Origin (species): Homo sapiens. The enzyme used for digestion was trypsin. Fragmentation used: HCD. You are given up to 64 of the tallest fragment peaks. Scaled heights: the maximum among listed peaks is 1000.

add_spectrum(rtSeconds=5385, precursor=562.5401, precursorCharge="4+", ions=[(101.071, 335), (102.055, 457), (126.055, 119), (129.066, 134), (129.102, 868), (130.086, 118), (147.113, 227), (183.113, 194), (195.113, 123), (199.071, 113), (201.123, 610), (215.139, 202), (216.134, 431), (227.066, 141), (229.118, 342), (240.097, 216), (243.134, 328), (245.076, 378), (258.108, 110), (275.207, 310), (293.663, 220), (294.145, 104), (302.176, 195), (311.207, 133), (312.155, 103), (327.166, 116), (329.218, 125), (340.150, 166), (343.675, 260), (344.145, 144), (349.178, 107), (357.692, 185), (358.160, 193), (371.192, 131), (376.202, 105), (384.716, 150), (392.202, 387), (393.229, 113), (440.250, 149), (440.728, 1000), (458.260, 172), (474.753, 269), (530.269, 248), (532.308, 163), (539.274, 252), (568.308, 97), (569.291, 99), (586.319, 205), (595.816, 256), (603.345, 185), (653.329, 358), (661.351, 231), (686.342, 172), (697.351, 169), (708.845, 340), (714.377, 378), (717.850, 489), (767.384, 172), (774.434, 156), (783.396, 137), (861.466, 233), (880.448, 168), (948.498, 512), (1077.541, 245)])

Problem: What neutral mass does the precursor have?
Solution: 2246.131 Da, from (m/z − 1.00728) × 4.

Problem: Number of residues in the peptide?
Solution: 19 residues in total.

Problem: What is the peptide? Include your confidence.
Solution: SKLEQQVEDLESSLEQEKK
Confidence in the match: near certain
Runners-up: none found

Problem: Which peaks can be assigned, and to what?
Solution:
| m/z | ion |
|---|---|
| 147.11 | y1 +K |
| 275.21 | y2 +K |
| 532.31 | y4 +QE |
| 661.35 | y5 +E |
| 774.43 | y6 +L |
| 861.47 | y7 +S |
| 948.50 | y8 +S |
| 474.75 | y8^2+ |
| 1077.54 | y9 +E |
| 539.27 | y9^2+ |
| 595.82 | y10^2+ +L |
| 653.33 | y11^2+ +D |
| 717.85 | y12^2+ +E |
| 767.38 | y13^2+ +V |
| 216.13 | b2 +SK |
| 329.22 | b3 +L |
| 458.26 | b4 +E |
| 586.32 | b5 +Q |
| 293.66 | b5^2+ |
| 714.38 | b6 +Q |
| 357.69 | b6^2+ |
| 129.10 | y1-H2O |
| 130.09 | y1-NH3 |
| 530.27 | y9-H2O^2+ |
| 708.85 | y12-H2O^2+ |
| 311.21 | b3-H2O |
| 440.25 | b4-H2O |
| 568.31 | b5-H2O |
| 569.29 | b5-NH3 |
| 697.35 | b6-NH3 |
| 349.18 | b6-NH3^2+ |
| 183.11 | SL-H2O internal |
| 201.12 | SL internal |
| 215.14 | LE-CO internal |
| 227.07 | ED-H2O internal |
| 229.12 | VE internal |
| 240.10 | EQ-H2O internal |
| 243.13 | LE internal |
| 245.08 | ED internal |
| 258.11 | EQ internal |
| 340.15 | EDL-H2O internal |
| 344.15 | VED internal |
| 358.16 | EDL internal |
| 371.19 | LEQ internal |
| 101.07 | imm. Q |
| 102.06 | imm. E |